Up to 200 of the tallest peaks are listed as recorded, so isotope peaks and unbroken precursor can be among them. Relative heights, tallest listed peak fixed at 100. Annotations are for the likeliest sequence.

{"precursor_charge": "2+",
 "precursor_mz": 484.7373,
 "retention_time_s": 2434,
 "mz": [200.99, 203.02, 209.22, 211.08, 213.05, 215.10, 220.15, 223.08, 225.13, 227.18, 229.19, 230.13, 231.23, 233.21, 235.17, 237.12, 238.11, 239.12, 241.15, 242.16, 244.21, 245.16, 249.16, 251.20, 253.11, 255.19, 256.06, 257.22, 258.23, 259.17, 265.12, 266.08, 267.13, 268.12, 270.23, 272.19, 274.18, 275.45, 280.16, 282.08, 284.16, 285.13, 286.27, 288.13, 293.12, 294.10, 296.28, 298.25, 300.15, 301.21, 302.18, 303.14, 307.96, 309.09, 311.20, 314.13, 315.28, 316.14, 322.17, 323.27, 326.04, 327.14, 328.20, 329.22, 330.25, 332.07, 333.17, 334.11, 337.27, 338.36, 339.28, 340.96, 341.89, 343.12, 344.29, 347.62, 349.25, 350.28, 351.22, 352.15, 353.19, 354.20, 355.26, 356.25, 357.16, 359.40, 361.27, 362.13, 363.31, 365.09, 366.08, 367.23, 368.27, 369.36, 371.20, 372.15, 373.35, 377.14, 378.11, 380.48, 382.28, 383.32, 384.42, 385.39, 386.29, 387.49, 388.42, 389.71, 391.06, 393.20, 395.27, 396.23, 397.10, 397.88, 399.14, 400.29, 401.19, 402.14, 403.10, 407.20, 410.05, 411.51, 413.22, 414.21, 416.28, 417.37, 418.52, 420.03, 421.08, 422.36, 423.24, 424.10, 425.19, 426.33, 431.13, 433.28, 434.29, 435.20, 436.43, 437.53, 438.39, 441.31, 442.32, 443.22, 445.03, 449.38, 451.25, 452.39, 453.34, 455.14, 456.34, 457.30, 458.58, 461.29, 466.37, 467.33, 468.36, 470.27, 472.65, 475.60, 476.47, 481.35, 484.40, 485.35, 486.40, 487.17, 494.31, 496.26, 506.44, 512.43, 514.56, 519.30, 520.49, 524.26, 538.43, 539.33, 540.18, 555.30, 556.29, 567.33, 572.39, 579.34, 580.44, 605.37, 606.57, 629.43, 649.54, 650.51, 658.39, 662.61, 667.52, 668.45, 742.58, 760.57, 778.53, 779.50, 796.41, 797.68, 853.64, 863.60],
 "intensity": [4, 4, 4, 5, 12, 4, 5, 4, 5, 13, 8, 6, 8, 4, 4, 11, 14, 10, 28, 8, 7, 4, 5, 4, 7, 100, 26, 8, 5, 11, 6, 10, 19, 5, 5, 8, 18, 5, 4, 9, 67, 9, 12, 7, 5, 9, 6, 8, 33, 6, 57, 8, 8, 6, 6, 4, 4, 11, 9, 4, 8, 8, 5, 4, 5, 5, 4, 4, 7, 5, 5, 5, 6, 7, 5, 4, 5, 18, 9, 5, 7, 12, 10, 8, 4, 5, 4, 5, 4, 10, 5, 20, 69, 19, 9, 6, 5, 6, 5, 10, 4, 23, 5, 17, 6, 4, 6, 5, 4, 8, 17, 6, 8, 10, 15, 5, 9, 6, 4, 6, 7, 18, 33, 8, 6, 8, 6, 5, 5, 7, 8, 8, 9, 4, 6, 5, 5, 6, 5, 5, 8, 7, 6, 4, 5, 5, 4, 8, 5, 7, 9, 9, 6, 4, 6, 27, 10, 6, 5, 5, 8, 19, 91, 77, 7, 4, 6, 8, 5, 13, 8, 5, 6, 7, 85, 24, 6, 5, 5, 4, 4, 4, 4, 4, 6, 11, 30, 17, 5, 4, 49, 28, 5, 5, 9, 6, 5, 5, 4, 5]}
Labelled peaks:
  255.19 y2
  538.43 y5
  368.27 y3
  284.16 b3-H2O
  302.18 b3
  667.52 y6
  413.22 b4-H2O
  539.33 y5 13C
  369.36 y3 13C
  481.35 y4
  274.18 a3
  350.28 y3-H2O
  414.21 b4-H2O 13C
Likeliest peptide: DGEEGLLVH
How sure: secure
Other contenders: none
PTMs: none
Monoisotopic mass: 967.4611 Da
Mass error: -1.1 ppm
Share of listed intensity explained: 26%
Bond coverage: 5 of 8
Cleavage: one end was not made by the enzyme

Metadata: This one is from Arabidopsis thaliana. Conditions of this sample: genotype: DCS4 overexpression (Flag tag); treatment: immunoprecipitation bait DCS4 (Flag tag). The protein sample was treated with trypsin for digestion. Run on Orbitrap Fusion, fragmented with HCD. MS2 resolution: low (0.5 m/z tolerance).